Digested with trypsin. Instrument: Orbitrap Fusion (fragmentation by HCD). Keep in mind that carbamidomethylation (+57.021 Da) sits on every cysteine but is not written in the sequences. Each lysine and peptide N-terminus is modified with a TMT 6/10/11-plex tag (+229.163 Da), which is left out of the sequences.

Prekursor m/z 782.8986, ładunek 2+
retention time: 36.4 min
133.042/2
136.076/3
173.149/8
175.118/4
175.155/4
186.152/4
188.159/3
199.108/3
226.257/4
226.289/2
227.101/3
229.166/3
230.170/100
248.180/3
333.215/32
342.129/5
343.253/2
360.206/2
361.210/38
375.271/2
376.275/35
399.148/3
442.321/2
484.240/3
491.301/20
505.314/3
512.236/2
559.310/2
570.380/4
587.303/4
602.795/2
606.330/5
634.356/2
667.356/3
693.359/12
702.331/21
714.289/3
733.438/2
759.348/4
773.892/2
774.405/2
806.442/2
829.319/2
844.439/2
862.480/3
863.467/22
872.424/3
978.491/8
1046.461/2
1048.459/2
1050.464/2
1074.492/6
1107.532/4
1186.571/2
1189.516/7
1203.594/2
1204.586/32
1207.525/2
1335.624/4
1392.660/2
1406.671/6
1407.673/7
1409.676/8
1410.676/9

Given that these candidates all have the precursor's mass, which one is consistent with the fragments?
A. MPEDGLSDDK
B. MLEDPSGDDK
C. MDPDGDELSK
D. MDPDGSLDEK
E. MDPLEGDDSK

Answer: A (MPEDGLSDDK). b and y ion matches: 16 for A, 8 for B, 5 for C, 7 for D and 7 for E.

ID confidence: very high, 99%
Peaks accounted for: internal PE-CO = 199.108, internal PE = 227.101, whole tag = 230.170, a1 = 333.215, internal PED = 342.129, b1 = 361.210, y1 = 376.275, internal PEDG = 399.148, y2 = 491.301, internal PEDGL = 512.236, a3 = 559.310, b3 = 587.303, y9²⁺ = 602.795, y3 = 606.330, y4 = 693.359, b4 = 702.331, b5 = 759.348, p-H2O²⁺ = 773.892, y5 = 806.442, y6 = 863.467, y7 = 978.491, b8 = 1074.492, y8 = 1107.532, y9-H2O = 1186.571, b9 = 1189.516, y9 = 1204.586